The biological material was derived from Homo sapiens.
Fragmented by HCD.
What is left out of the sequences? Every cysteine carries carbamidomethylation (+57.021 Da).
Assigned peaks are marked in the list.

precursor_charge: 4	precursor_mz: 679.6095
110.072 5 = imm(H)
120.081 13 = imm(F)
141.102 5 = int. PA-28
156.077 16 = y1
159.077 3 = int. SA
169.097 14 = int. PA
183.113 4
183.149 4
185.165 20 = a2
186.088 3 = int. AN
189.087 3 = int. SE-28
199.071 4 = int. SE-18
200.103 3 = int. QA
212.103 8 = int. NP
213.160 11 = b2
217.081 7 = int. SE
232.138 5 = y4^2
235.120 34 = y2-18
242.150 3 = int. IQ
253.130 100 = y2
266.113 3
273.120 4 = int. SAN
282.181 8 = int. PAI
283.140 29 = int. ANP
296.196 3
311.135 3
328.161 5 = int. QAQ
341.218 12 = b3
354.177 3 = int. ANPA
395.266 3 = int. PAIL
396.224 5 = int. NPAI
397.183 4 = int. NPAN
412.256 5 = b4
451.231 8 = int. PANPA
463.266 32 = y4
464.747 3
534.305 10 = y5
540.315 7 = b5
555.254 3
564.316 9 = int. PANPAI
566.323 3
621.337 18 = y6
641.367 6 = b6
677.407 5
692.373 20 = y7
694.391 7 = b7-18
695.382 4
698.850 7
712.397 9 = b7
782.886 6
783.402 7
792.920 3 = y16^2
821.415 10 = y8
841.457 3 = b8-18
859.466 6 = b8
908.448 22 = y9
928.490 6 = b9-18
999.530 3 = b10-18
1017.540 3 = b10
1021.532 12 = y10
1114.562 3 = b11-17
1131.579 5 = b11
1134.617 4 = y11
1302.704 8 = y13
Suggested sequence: VIQAQTAFSANPANPAILSEASAPIPH
Certainty: high
Next best: n/a
Mods: none; Molecular formula: C121H191N33O38; Error: +2.2 ppm; Share of listed intensity explained: 91%; Neutral mass: 2714.409 Da; Residues the ladder does not order: V1-I2, S9-A10, P12-N14, P15-A16, P24-I25